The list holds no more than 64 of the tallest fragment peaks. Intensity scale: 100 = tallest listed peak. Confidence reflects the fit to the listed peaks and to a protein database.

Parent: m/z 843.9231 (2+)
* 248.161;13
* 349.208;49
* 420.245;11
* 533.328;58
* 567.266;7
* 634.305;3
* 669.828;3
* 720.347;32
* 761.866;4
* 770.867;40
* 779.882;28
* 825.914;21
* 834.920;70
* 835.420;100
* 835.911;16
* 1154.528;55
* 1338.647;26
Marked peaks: 248.161 y2 +TK, 349.208 y3 +T, 420.245 y4 +A, 533.328 y5 +L, 567.266 b5, 1154.528 b11, 634.305 b12²⁺ +L, 1338.647 b13 +A, 669.828 b13²⁺, 720.347 b14²⁺ +T, 770.867 b15²⁺ +T, 761.866 b15-H2O²⁺, 834.920 precursor-H2O²⁺, 835.420 precursor-NH3²⁺
Rank 1: GRSHEEAGSKDLATTK
Assignment confidence: 90%
Alternative assignments: none
Mods: none | Bonds covered: 6 of 15 | Protein's organism: Pseudomonas putida | Neutral mass: 1685.832 Da | Order not shown by the fragments: G1-E5, E6-D11

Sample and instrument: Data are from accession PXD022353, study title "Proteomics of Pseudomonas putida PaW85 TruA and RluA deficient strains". The material is from Pseudomonas putida KT2440. Digestion protease: trypsin. Acquired on LTQ Orbitrap XL.